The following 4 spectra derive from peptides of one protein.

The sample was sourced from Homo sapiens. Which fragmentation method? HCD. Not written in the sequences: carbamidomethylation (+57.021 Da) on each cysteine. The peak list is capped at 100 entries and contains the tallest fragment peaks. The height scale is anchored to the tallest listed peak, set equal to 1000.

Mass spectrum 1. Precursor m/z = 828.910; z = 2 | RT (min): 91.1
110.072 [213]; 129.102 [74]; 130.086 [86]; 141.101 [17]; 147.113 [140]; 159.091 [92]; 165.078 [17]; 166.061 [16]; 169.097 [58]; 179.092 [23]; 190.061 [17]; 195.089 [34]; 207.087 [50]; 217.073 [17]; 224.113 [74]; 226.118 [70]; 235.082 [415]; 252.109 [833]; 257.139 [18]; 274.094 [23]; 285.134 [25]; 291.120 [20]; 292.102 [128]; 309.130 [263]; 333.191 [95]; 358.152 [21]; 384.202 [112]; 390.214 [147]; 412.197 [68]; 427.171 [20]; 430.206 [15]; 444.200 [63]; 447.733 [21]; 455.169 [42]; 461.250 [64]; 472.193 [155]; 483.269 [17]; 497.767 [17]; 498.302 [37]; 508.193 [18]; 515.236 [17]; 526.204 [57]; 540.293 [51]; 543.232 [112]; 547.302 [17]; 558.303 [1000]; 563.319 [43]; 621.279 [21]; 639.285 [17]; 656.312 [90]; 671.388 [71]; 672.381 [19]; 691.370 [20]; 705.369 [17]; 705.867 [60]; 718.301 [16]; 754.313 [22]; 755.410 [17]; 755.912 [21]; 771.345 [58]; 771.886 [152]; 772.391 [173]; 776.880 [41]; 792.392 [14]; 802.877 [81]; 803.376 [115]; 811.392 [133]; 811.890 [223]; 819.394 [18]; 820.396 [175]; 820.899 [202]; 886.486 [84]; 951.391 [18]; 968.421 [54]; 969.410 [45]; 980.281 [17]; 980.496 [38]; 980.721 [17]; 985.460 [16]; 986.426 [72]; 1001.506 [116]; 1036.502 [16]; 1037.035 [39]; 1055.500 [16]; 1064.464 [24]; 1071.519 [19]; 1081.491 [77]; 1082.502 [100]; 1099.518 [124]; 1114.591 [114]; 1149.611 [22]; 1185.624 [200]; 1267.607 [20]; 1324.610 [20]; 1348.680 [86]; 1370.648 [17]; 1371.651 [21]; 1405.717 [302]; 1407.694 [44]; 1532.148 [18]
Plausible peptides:
1. NHGYALDNTLPAGWK (prob. 0.99)
Marked peaks: 147.113 (y1), 333.191 (y2), 390.214 (y3), 461.250 (y4), 558.303 (y5), 671.388 (y6), 886.486 (y8), 1001.506 (y9), 1114.591 (y10), 1185.624 (y11), 1348.680 (y12), 1405.717 (y13), 771.886 (y14++), 252.109 (b2), 309.130 (b3), 472.193 (b4), 543.232 (b5), 656.312 (b6), 771.345 (b7), 986.426 (b9), 1099.518 (b10), 1267.607 (b12), 129.102 (y1-H2O), 130.086 (y1-NH3), 755.410 (y7-NH3), 235.082 (b2-NH3), 291.120 (b3-H2O), 292.102 (b3-NH3), 455.169 (b4-NH3), 526.204 (b5-NH3), 639.285 (b6-NH3), 754.313 (b7-NH3), 968.421 (b9-H2O), 969.410 (b9-NH3), 1081.491 (b10-H2O), 1082.502 (b10-NH3), 224.113 (a2), 444.200 (a4), 515.236 (a5), 1071.519 (a10), 820.396 (p-NH3++), 141.101 (int PA-CO), 169.097 (int PA), 195.089 (int HG), 226.118 (int PAG), 358.152 (int HGY), 412.197 (int PAGW), 110.072 (immonium H), 159.091 (immonium W), 772.391 (y14++ isotope), 820.899 (p-NH3++ isotope)

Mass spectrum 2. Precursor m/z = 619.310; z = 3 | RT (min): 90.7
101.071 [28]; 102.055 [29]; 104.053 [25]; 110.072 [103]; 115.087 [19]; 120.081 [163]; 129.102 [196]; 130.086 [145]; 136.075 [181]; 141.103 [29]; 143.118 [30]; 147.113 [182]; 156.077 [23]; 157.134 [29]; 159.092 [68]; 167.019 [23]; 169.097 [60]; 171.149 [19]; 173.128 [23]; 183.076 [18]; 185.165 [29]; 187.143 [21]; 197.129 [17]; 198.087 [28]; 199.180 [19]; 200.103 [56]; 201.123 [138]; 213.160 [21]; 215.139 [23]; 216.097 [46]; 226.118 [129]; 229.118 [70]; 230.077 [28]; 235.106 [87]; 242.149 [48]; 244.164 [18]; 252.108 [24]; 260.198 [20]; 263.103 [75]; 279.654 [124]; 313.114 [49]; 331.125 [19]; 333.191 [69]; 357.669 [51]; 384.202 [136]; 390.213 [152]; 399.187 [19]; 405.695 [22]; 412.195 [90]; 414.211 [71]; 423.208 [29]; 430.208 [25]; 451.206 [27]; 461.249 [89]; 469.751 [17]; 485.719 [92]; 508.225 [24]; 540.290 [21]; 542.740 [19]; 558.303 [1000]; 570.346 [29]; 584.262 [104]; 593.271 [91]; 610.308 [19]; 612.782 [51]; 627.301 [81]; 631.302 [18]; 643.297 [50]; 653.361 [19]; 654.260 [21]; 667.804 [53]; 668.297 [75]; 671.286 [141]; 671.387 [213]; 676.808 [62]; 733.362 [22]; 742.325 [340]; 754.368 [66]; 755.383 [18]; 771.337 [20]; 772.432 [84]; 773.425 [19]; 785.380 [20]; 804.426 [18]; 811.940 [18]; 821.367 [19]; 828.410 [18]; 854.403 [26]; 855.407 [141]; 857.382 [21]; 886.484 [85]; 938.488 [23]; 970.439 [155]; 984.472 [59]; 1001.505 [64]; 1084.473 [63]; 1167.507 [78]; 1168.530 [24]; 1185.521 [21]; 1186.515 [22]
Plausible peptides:
1. AQNHGYALDNTLPAGWK (prob. 0.99)
Marked peaks: 147.113 (y1), 333.191 (y2), 390.213 (y3), 461.249 (y4), 558.303 (y5), 279.654 (y5++), 671.387 (y6), 772.432 (y7), 886.484 (y8), 1001.505 (y9), 200.103 (b2), 451.206 (b4), 508.225 (b5), 671.286 (b6), 742.325 (b7), 855.407 (b8), 970.439 (b9), 485.719 (b9++), 1084.473 (b10), 542.740 (b10++), 1185.521 (b11), 593.271 (b11++), 129.102 (y1-H2O), 130.086 (y1-NH3), 984.472 (y9-NH3), 183.076 (b2-NH3), 654.260 (b6-NH3), 1167.507 (b11-H2O), 584.262 (b11-H2O++), 423.208 (a4), 643.297 (a6), 141.103 (int PA-CO), 169.097 (int PA), 187.143 (int TL-CO), 197.129 (int TL-H2O), 198.087 (int NT-H2O), 201.123 (int LD-CO), 215.139 (int TL), 216.097 (int NT), 226.118 (int PAG), 229.118 (int LD), 230.077 (int DN), 235.106 (int YA), 252.108 (int NH), 313.114 (int DNT-H2O), 331.125 (int DNT), 412.195 (int PAGW), 101.071 (immonium Q), 110.072 (immonium H), 136.075 (immonium Y), 159.092 (immonium W), 1186.515 (b11 isotope)

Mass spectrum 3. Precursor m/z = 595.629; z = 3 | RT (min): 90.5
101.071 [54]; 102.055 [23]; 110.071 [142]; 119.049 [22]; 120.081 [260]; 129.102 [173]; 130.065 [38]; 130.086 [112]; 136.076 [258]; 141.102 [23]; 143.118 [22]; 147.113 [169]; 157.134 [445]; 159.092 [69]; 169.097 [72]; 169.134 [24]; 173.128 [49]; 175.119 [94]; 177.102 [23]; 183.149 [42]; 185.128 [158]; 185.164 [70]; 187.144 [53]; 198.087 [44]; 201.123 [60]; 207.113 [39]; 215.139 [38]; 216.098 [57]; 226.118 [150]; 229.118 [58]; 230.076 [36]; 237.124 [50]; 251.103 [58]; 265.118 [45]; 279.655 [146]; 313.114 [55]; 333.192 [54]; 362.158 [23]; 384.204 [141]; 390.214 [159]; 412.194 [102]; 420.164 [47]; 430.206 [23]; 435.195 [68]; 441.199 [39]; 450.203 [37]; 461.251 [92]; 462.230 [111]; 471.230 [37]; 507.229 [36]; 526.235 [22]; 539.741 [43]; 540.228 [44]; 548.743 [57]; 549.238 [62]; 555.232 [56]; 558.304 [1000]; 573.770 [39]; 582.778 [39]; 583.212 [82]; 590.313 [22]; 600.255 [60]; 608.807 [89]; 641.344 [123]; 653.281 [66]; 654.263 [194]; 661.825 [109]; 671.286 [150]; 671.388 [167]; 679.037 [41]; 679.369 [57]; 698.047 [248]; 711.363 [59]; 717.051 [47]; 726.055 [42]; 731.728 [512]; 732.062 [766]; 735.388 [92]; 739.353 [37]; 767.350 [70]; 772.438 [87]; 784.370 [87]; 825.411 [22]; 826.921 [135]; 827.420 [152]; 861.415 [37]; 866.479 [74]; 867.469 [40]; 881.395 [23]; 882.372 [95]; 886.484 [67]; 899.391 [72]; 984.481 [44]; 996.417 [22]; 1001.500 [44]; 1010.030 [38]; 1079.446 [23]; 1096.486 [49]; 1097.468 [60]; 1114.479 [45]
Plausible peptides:
1. QNHGYALDNTLPAGWK (prob. 0.99)
Marked peaks: 147.113 (y1), 333.192 (y2), 390.214 (y3), 461.251 (y4), 558.304 (y5), 279.655 (y5++), 671.388 (y6), 772.438 (y7), 886.484 (y8), 1001.500 (y9), 600.255 (b5), 671.286 (b6), 784.370 (b7), 899.391 (b8), 450.203 (b8++), 507.229 (b9++), 1114.479 (b10), 129.102 (y1-H2O), 130.086 (y1-NH3), 984.481 (y9-NH3), 362.158 (b3-H2O), 420.164 (b4-NH3), 653.281 (b6-H2O), 654.263 (b6-NH3), 767.350 (b7-NH3), 881.395 (b8-H2O), 882.372 (b8-NH3), 441.199 (b8-H2O++), 996.417 (b9-NH3), 1096.486 (b10-H2O), 1097.468 (b10-NH3), 548.743 (b10-H2O++), 549.238 (b10-NH3++), 101.071 (a1), 141.102 (int PA-CO), 157.134 (int AL-CO), 169.097 (int PA), 185.128 (int AL), 187.144 (int TL-CO), 198.087 (int NT-H2O), 201.123 (int LD-CO), 215.139 (int TL), 216.098 (int NT), 226.118 (int PAG), 229.118 (int LD), 230.076 (int DN), 412.194 (int PAGW), 110.071 (immonium H), 136.076 (immonium Y), 159.092 (immonium W)

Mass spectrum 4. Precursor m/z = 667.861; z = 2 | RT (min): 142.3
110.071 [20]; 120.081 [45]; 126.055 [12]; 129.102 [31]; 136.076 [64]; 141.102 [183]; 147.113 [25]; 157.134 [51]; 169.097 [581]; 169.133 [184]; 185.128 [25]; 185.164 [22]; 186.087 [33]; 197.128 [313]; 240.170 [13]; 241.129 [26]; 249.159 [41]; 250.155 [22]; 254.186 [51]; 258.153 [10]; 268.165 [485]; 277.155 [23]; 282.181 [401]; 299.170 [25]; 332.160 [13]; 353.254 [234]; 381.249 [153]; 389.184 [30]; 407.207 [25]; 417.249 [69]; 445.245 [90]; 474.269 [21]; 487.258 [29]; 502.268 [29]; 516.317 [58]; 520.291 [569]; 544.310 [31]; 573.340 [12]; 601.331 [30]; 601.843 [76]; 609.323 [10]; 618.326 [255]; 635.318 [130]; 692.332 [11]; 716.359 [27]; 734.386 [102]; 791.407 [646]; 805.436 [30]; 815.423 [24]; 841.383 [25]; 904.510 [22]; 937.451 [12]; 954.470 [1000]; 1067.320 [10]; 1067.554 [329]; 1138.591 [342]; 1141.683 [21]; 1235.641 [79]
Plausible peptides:
1. VPAIYGVDTRML (prob. 0.99)
Marked peaks: 520.291 (y4), 635.318 (y5), 734.386 (y6), 791.407 (y7), 954.470 (y8), 1067.554 (y9), 1138.591 (y10), 1235.641 (y11), 618.326 (y11++), 197.128 (b2), 268.165 (b3), 381.249 (b4), 544.310 (b5), 601.331 (b6), 815.423 (b8), 937.451 (y8-NH3), 609.323 (y11-H2O++), 250.155 (b3-H2O), 169.133 (a2), 240.170 (a3), 353.254 (a4), 516.317 (a5), 573.340 (a6), 141.102 (int PA-CO), 157.134 (int AI-CO), 169.097 (int PA), 185.128 (int AI), 249.159 (int IY-CO), 277.155 (int IY), 282.181 (int PAI), 445.245 (int PAIY), 502.268 (int PAIYG), 136.076 (immonium Y)

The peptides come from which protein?
Carbamoyl-phosphate synthase [ammonia], mitochondrial (CPS1, P31327).

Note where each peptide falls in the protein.
VPAIYGVDTRML (158-169), AQNHGYALDNTLPAGWK (334-350), QNHGYALDNTLPAGWK (335-350), NHGYALDNTLPAGWK (336-350).

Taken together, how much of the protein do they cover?
29 out of 1500 residues (2%).